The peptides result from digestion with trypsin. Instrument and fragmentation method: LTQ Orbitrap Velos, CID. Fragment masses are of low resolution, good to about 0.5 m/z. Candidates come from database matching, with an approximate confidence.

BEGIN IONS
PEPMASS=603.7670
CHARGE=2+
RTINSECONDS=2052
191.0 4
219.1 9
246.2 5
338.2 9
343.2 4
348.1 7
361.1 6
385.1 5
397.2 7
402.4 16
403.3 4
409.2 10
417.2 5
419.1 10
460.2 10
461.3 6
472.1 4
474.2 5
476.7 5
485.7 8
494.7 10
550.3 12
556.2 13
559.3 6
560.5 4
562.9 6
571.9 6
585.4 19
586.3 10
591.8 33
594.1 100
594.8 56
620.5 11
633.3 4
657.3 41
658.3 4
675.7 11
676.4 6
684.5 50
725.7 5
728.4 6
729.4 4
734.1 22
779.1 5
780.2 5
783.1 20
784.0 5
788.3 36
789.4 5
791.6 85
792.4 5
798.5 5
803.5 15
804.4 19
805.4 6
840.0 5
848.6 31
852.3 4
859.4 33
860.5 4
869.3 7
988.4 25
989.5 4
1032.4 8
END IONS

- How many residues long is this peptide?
  10 residues in total.

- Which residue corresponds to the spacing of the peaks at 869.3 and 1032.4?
  The separation is 163.1, consistent with tyrosine (Y) at residue mass 163.1.

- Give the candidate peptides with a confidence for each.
  FAEAMTM(ox)AYR
Probability: 99%

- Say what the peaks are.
  594.8: precursor-H2O²⁺ | 657.3: y5 | 788.3: y6 | 859.4: y7 | 988.4: y8 | 556.2: y4 | 550.3: b5 | 494.7: y8²⁺ | 419.1: b4 | 409.2: y3 | 219.1: b2 | 338.2: y2 | 1032.4: b9 | 348.1: b3 | 869.3: b8 | 789.4: y6 iso1 | 658.3: y5 iso1 | 989.5: y8 iso1 | 860.5: y7 iso1 | 191.0: a2 | 633.3: b6-H2O

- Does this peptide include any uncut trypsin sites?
  None were missed.

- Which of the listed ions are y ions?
  y2, y3, y4, y5, y6, y7 and y8.

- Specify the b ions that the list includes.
  b2, b3, b4, b5, b8 and b9.

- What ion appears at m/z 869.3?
  m/z 869.3 is labelled b8, which refers to the first 8 residues (FAEAMTMA), charge 1+.